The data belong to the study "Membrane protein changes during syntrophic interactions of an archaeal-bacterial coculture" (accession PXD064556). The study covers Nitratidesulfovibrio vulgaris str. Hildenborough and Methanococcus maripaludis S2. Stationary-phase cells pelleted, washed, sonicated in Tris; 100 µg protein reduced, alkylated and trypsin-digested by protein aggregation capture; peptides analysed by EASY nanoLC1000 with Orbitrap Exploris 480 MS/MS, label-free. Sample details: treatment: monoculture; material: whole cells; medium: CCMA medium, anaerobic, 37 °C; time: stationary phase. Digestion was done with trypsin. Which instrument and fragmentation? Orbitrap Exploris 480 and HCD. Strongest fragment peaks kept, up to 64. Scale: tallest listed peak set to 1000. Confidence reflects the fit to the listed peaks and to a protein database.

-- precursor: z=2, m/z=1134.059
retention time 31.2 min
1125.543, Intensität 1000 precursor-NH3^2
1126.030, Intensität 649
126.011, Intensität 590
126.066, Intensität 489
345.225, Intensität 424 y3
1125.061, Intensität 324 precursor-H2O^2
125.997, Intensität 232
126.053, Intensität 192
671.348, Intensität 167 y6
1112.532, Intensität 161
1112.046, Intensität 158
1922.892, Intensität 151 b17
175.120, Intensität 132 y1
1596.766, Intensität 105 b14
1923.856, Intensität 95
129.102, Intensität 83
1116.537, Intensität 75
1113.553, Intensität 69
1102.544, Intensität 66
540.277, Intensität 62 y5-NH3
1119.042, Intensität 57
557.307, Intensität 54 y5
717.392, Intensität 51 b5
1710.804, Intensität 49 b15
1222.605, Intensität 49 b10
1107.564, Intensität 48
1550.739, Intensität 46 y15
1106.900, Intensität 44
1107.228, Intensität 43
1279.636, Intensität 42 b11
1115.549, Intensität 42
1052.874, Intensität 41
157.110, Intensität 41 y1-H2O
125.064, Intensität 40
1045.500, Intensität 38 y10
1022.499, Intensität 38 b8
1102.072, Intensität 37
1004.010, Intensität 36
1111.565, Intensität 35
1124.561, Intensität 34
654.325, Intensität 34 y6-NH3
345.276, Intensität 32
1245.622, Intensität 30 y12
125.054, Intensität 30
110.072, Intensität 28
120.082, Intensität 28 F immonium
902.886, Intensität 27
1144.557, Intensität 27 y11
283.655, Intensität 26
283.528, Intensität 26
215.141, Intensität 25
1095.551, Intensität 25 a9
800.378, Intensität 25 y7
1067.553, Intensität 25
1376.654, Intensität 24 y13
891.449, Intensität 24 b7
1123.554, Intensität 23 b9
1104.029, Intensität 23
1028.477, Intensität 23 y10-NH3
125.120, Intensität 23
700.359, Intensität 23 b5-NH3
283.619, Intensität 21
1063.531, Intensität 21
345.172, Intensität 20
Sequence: RWFNISSMTVGSTENPDVAR [90%]
Mods: none; Elemental formula: C97H151N29O32S; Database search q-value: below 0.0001; Protein: Acetolactate synthase small subunit (ilvN, Q6LZH7); Residues: 28-47; Species: Methanococcus maripaludis; Measured neutral mass: 2266.103 Da